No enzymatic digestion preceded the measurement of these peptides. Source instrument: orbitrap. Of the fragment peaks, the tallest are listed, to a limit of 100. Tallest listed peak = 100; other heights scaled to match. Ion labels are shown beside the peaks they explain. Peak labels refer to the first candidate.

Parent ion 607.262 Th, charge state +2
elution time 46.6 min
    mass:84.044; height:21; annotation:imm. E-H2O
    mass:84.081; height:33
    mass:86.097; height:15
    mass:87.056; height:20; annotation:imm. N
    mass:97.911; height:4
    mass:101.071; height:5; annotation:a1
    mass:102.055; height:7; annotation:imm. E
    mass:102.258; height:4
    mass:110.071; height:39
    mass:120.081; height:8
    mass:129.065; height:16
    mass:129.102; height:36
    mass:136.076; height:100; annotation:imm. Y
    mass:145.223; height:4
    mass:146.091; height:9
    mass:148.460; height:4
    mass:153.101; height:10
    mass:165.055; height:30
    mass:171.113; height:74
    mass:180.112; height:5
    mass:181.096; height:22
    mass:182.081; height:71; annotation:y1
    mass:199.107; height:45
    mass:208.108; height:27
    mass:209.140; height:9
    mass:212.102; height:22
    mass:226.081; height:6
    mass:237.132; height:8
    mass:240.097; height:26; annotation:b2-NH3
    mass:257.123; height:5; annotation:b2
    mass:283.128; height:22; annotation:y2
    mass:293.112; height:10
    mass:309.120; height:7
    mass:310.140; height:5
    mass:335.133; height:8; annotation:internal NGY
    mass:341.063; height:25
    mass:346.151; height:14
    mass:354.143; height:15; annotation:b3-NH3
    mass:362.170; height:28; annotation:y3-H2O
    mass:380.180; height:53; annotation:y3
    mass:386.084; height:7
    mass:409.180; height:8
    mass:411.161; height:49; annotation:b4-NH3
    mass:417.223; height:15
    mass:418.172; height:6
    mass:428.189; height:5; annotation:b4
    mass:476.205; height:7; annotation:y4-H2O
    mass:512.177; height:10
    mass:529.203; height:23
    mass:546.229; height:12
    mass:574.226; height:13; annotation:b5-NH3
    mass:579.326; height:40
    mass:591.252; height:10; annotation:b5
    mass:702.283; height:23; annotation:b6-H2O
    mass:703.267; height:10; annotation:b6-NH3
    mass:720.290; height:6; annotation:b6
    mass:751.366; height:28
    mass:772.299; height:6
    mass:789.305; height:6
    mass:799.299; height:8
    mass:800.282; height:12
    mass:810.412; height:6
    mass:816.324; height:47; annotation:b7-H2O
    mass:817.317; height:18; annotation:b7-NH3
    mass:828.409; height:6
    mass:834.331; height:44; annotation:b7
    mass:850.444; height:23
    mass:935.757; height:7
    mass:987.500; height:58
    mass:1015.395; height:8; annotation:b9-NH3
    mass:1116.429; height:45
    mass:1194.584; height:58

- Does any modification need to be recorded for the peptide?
  No modification to report.

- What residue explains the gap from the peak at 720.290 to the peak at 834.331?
  Gap 114.041: asparagine (N), residue mass 114.043.

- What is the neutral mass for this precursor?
  1212.509 Da; that is (m/z − 1.00728) times 2.

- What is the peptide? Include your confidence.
  QQNGYENPTY - confident, 99%

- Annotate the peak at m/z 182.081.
  Peak m/z 182.081 -> y1: the last residue (Y), charge 1+.

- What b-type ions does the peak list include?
  b2, b4, b5, b6 and b7.

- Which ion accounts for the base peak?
  The annotation at m/z 136.076 is imm. Y, which stands for the immonium ion of tyrosine.